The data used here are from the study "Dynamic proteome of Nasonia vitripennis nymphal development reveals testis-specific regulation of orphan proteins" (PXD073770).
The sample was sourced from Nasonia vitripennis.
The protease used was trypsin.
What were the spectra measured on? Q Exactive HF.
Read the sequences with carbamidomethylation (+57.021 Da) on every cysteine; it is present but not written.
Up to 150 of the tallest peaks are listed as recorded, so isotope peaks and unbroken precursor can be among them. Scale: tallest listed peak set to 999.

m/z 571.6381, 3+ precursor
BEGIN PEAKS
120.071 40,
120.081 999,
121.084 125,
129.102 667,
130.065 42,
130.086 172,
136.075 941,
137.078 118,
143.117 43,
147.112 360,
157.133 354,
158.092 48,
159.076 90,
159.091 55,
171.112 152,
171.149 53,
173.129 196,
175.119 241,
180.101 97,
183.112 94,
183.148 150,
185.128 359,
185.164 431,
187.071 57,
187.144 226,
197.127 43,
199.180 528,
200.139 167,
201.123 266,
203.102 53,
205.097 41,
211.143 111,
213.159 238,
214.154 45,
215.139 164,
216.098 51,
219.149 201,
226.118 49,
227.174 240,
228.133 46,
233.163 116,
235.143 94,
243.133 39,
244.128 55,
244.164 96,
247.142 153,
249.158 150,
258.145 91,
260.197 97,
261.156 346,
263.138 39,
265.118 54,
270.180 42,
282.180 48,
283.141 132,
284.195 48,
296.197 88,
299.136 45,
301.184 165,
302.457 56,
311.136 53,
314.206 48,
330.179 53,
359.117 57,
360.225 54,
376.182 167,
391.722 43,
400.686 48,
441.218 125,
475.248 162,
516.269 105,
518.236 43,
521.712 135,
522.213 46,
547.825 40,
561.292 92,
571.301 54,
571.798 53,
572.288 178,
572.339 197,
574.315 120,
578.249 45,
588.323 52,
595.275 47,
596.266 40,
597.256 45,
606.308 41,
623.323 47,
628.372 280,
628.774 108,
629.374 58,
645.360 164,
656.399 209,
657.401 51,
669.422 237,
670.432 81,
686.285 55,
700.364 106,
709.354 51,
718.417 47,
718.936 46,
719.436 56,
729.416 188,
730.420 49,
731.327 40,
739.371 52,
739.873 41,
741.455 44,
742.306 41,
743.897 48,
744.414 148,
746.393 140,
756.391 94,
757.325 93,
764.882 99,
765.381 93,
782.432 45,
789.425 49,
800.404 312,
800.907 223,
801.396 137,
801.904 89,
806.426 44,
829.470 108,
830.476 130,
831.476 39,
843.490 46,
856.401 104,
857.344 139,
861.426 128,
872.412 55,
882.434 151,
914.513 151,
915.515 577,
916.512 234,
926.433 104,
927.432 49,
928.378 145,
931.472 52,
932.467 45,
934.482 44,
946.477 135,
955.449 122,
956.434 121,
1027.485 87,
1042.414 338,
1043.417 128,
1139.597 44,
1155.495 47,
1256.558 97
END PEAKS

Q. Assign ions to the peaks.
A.
| m/z | ion |
|---|---|
| 147.112 | y1 |
| 261.156 | y2 |
| 376.182 | y3 |
| 475.248 | y4 |
| 574.315 | y5 |
| 645.360 | y6 |
| 744.414 | y7 |
| 843.490 | y8 |
| 914.513 | y9 |
| 700.364 | y13^2 |
| 764.882 | y14^2 |
| 800.404 | y15^2 |
| 185.128 | b2 |
| 1139.597 | b11 |
| 129.102 | y1-H2O |
| 130.086 | y1-NH3 |
| 244.128 | y2-NH3 |
| 756.391 | y14-NH3^2 |
| 561.292 | b11-H2O^2 |
| 157.133 | a2 |
| 270.180 | int(AVV) |
| 120.081 | Imm-F |
| 121.084 | Imm-F M+1 |
| 765.381 | y14^2 M+1 |
| 800.907 | y15^2 M+1 |

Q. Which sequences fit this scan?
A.
1. IAENFSHAVVAVVDNK, probability 99%
Probably co-isolated: VLFVTINADDADHER (3+), giving y1 175.119, b2 213.159, b3 360.225, y3 441.218, y6 742.306, y9 1042.414, y10 1155.495